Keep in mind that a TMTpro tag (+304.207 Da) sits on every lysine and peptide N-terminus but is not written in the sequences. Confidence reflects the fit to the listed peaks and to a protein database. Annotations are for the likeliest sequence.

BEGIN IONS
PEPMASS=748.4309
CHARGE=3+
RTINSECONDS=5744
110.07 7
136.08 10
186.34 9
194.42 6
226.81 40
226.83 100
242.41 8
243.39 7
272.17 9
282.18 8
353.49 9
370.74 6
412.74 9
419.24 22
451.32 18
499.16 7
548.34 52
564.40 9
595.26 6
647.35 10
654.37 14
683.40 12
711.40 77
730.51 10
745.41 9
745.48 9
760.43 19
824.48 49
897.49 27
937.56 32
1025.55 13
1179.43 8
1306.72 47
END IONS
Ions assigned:
110.07 imm H
136.08 imm Y
272.17 y(2)
282.18 internal LPA
419.24 y(3)
548.34 b(3)
647.35 y(5)
683.40 a(4)
711.40 b(4)
760.43 y(6)
824.48 b(5)
897.49 y(7)
937.56 b(6)
1025.55 y(8)
1306.72 y(11)
Peptide matches:
* TAAYLLPALQHLLDFPR 99%
Formula: C100[13C]7H168N24[15N]2O26; Theoretical neutral mass: 2242.2799 Da; Precursor error: -4.0 ppm; Backbone bonds with an ion: 10 of 16

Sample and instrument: The protein sample was treated with trypsin for digestion. The mass spectrometer was Orbitrap Fusion Lumos.